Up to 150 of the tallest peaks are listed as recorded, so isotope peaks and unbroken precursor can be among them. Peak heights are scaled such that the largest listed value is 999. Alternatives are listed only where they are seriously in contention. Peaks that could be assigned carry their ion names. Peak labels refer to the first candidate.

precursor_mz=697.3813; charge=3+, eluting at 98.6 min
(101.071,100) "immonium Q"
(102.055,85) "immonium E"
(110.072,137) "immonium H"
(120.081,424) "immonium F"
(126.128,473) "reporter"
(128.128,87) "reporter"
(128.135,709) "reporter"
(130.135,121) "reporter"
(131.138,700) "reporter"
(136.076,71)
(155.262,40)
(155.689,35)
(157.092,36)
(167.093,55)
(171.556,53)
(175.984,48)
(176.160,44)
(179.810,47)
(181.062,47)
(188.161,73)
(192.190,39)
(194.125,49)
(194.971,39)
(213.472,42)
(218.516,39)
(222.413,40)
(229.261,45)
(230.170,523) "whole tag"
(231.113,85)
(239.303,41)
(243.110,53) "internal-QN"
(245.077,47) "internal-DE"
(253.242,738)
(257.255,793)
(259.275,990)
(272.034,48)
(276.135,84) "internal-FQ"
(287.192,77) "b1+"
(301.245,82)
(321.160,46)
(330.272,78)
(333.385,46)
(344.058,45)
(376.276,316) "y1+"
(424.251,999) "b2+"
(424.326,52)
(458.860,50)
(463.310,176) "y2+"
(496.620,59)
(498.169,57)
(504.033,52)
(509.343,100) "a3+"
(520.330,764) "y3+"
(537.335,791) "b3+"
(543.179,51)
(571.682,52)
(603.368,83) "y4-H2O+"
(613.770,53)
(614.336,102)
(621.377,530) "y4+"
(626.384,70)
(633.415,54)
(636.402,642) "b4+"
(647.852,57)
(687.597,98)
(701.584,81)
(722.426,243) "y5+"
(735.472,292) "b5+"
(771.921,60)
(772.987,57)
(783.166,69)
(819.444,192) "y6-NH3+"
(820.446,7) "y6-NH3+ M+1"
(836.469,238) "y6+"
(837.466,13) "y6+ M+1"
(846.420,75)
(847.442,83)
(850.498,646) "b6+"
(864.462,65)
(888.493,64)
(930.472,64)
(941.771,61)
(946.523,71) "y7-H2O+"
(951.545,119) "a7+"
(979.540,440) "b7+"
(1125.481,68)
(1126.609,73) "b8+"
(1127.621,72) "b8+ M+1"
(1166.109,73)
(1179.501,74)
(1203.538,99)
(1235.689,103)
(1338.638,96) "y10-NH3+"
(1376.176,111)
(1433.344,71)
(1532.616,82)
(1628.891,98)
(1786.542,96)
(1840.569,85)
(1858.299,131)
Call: [TMT6plex]-GHIVVDEFQNTTGSK[TMT6plex]
Probability: 99%
Mods: a TMT 6/10/11-plex tag on the N-terminus and a TMT 6/10/11-plex tag on K15; Molecular formula: C86[13C]8H150N22[15N]2O29; Theoretical neutral mass: 2089.1210 Da; Error: +0.5 ppm; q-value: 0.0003; Taxon: Mytilus galloprovincialis

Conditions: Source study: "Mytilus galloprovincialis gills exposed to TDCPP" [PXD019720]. The biological source of the sample is Mytilus galloprovincialis. The sample: run type: fraction series; material: gills; mixed conditions: control, solvent control (acetone) and TDCPP 10 µg/L at 7 and 28 days; extract: high pH reversed-phase peptide fraction; fraction: fraction 6. Cleavage enzyme: trypsin. The instrument was LTQ Orbitrap Elite.